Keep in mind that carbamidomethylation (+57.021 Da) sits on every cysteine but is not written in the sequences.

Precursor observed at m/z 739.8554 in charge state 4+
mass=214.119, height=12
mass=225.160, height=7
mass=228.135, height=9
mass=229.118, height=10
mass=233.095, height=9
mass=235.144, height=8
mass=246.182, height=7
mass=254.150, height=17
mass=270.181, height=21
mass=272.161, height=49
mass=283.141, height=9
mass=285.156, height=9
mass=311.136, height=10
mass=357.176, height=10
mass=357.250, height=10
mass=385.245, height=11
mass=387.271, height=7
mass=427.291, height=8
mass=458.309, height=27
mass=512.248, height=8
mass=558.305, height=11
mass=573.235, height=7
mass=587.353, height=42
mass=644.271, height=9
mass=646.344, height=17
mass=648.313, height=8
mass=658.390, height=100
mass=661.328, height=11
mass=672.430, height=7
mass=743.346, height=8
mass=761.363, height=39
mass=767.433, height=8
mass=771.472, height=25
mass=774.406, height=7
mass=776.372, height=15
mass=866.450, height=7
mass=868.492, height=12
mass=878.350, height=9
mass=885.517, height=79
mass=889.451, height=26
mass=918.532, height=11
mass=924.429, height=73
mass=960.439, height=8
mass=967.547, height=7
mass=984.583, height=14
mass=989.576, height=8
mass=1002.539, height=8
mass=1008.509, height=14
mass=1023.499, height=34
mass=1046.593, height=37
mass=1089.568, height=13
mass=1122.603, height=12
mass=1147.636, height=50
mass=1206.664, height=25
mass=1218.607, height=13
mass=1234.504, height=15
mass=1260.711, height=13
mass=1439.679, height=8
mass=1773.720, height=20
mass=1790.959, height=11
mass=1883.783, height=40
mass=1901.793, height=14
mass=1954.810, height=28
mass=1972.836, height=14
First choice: QAGAFDAVECTHWADGGAGAVNLAEAVLR (confidence 90%)
Mods: only the fixed ones
Calculated monoisotopic mass: 2955.3934 Da
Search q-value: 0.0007
Precursor neutral mass: 2955.392 Da
What each peak is:
- 228.135: internal-GAV
- 285.156: internal-AVN
- 311.136: b4-NH3
- 387.271: y3
- 458.309: y4
- 573.235: b6-NH3
- 587.353: y5
- 644.271: b12(2+)
- 658.390: y6
- 771.472: y7
- 868.492: y8-NH3
- 885.517: y8
- 967.547: y9-NH3
- 984.583: y9
- 1773.720: b17
- 1883.783: b19-H2O
- 1901.793: b19
- 1954.810: b20-H2O
- 1972.836: b20

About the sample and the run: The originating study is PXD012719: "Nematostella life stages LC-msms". The specimen is from Nematostella vectensis. Digestion was done with trypsin. The measurements were made on Q Exactive. Fragment m/z values are singly charged equivalents where a charge could be assigned, and as recorded otherwise.